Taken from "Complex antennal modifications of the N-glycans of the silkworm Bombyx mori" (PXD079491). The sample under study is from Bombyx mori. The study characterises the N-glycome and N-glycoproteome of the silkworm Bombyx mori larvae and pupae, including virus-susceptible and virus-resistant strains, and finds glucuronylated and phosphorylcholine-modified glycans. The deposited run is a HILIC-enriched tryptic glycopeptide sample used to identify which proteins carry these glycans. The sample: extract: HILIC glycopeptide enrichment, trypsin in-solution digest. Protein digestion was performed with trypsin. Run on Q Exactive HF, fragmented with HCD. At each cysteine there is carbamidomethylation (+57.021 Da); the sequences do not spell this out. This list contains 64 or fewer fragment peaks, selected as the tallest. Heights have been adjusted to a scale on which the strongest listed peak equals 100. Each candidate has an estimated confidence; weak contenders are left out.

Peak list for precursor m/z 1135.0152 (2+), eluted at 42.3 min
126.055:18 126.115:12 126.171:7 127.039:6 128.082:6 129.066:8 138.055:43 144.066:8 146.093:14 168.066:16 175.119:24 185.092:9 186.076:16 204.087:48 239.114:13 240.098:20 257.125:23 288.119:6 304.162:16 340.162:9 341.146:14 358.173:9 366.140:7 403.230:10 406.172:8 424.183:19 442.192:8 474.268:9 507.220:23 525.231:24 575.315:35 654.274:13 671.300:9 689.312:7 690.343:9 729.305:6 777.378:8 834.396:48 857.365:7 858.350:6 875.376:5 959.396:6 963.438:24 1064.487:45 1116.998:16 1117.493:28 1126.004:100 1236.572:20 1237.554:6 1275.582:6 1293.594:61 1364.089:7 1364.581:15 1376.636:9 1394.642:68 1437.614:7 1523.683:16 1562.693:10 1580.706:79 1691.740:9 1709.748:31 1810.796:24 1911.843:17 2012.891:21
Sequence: QQTTTEGETGTATEGSDTAVER 99%
Formula: C88H145N27O43
Calculated mass: 2267.9990 Da
Precursor error: +7.4 ppm
Matched intensity: 69%
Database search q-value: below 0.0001
Assigned peaks: y1 175.119, b2-H2O 239.114, b2-NH3 240.098, b2 257.125, int TEG 288.119, y2 304.162, b3-H2O 340.162, b3-NH3 341.146, b3 358.173, y3 403.230, b4-NH3 442.192, y4 474.268, y5 575.315, b6-H2O 671.300, b6 689.312, y6 690.343, b7-NH3 729.305, y7 777.378, y8 834.396, b8-H2O 857.365, b8-NH3 858.350, b8 875.376, b9-NH3 959.396, y9 963.438, y10 1064.487, prec-H2O++ 1126.004, y12 1236.572, y13-H2O 1275.582, y13 1293.594, y14-H2O 1376.636, y14 1394.642, y15 1523.683, y16-H2O 1562.693, y16 1580.706, y17-H2O 1691.740, y17 1709.748, y18 1810.796, y19 1911.843, y20 2012.891